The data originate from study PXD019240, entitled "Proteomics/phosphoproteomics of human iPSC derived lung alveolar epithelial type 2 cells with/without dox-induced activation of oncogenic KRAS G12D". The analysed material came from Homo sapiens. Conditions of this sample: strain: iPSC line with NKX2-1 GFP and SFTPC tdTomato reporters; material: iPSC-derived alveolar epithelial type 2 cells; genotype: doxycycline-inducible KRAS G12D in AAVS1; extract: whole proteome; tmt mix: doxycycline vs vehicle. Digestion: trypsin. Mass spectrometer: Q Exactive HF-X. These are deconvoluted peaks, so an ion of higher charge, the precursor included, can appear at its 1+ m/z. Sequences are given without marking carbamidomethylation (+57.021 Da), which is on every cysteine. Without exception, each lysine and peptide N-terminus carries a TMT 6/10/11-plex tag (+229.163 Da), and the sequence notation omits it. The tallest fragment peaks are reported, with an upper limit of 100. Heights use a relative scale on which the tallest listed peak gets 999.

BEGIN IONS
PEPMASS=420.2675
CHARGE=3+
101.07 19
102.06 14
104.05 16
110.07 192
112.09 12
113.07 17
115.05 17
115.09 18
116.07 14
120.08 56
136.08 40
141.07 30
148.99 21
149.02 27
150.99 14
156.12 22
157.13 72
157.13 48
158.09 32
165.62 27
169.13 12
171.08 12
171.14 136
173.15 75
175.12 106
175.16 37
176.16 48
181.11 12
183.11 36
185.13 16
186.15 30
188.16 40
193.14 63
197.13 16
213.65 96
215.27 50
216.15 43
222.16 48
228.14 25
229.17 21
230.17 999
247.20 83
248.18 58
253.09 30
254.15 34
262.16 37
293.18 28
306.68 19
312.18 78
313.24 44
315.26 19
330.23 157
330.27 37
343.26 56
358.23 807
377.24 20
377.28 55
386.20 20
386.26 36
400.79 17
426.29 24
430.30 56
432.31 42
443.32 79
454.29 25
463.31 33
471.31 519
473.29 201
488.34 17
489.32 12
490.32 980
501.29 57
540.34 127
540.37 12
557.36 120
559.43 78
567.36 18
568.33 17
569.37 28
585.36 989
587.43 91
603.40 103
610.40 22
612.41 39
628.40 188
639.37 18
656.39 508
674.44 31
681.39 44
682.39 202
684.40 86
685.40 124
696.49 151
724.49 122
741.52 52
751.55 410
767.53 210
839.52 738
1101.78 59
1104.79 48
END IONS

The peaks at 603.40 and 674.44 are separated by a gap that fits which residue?
Observed difference: 71.04. Matching residue: alanine (A). Residue mass: 71.04.

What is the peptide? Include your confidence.
QLNALNK 98%

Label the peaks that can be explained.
{"490.32": "y2 +NK", "603.40": "y3 +L", "674.44": "y4 +A", "358.23": "b1 +Q", "471.31": "b2 +L", "585.36": "b3 +N", "656.39": "b4 +A", "473.29": "y2-NH3", "454.29": "b2-NH3", "568.33": "b3-NH3", "639.37": "b4-NH3", "330.23": "a1", "443.32": "a2", "557.36": "a3", "628.40": "a4", "157.13": "internal-AL-CO", "185.13": "internal-AL", "228.14": "internal-LN", "101.07": "immonium Q", "230.17": "tag ion"}

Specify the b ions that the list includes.
b1, b2, b3 and b4.